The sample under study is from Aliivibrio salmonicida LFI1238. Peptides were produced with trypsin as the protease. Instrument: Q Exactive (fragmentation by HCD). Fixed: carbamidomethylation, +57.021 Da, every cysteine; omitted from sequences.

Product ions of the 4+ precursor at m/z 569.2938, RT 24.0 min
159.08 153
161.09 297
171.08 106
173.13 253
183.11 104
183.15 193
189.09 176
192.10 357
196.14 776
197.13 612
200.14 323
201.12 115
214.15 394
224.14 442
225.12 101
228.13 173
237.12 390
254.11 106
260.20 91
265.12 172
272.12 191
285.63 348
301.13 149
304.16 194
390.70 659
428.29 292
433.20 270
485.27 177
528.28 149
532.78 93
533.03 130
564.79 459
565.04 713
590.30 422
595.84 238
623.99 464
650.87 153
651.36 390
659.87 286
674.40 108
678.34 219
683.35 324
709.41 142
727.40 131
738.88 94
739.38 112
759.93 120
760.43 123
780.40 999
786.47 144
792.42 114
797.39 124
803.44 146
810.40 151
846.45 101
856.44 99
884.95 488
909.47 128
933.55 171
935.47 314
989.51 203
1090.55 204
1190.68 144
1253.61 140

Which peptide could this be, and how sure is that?
QLYTGEELREFKPLHERE
Probability correct: 99%
Competing matches: none

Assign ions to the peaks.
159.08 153 TG internal
161.09 297 ?
171.08 106 ?
173.13 253 ?
183.11 104 ?
183.15 193 ?
189.09 176 ?
192.10 357 ?
196.14 776 ?
197.13 612 ?
200.14 323 ?
201.12 115 ?
214.15 394 a2
224.14 442 b2-H2O
225.12 101 b2-NH3
228.13 173 ?
237.12 390 YT-CO internal
254.11 106 ?
260.20 91 ?
265.12 172 YT internal
272.12 191 ?
285.63 348 y4++
301.13 149 ?
304.16 194 y2
390.70 659 y6++
428.29 292 ?
433.20 270 y3
485.27 177 y11+++
528.28 149 y8++
532.78 93 ?
533.03 130 ?
564.79 459 precursor-H2O++++
565.04 713 precursor-NH3++++
590.30 422 y14+++
595.84 238 ?
623.99 464 y15+++
650.87 153 ?
651.36 390 ?
659.87 286 ?
674.40 108 ?
678.34 219 y16+++
683.35 324 y5
709.41 142 ?
727.40 131 y11++
738.88 94 b12-H2O++
739.38 112 b12-H2O++ iso1
759.93 120 ?
760.43 123 ?
780.40 999 y6
786.47 144 ?
792.42 114 ?
797.39 124 ?
803.44 146 ?
810.40 151 ?
846.45 101 ?
856.44 99 y13++
884.95 488 y14++
909.47 128 ?
933.55 171 ?
935.47 314 y15++
989.51 203 ?
1090.55 204 b9
1190.68 144 ?
1253.61 140 ?